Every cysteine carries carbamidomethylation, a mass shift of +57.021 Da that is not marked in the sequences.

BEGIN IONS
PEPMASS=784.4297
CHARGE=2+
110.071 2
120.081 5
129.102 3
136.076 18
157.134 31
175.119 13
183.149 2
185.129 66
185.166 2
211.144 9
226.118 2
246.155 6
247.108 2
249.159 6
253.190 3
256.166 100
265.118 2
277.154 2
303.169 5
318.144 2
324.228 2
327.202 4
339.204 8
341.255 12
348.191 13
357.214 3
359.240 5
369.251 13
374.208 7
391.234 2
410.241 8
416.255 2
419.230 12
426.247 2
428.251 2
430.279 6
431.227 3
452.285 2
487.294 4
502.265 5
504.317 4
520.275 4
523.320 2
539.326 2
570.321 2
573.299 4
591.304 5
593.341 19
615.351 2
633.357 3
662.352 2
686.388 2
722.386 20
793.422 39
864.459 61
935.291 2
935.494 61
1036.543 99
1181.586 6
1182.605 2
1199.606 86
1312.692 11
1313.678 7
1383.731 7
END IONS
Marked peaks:
y1+ +R	175.119
y2+ +A	246.155
y3+ +L	359.240
y4+ +A	430.279
y5+ +Y	593.341
y6+ +E	722.386
y7+ +A	793.422
y8+ +A	864.459
y9+ +A	935.494
y10+ +T	1036.543
y11+ +Y	1199.606
y12+ +L	1312.692
y13+ +A	1383.731
b2+ +AL	185.129
b3+ +A	256.166
b4+ +L	369.251
b6+ +YT	633.357
y11-H2O+	1181.586
y11-H2O++	591.304
b6-H2O+	615.351
b7-H2O+	686.388
a2+	157.134
a4+	341.255
int. YT-H2O	247.108
int. LY-CO	249.159
int. YT	265.118
int. LY	277.154
int. ALY	348.191
int. YALA	419.230
imm(Y)	136.076
Interpretation: ALALYTAAAEYALAR 0.99
Calculated monoisotopic mass: 1566.8406 Da; Error: +2.7 ppm; Cleavages seen: 13 of 14; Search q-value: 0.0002; Observed mass: 1566.845 Da; Cleavage: one end was not made by the enzyme; Order not fixed by the main ion series: A1-L2

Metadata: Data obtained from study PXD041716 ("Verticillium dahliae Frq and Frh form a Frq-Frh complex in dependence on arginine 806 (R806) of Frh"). Sample from Verticillium dahliae JR2. The sample: strain: JR2; material: mycelium; medium: simulated xylem medium; time: 2 days; extract: GFP pull-down eluate. Peptides were generated by digestion with trypsin. Spectrometer: Q Exactive HF. The software merged each recognised isotope cluster into one peak at charge 1.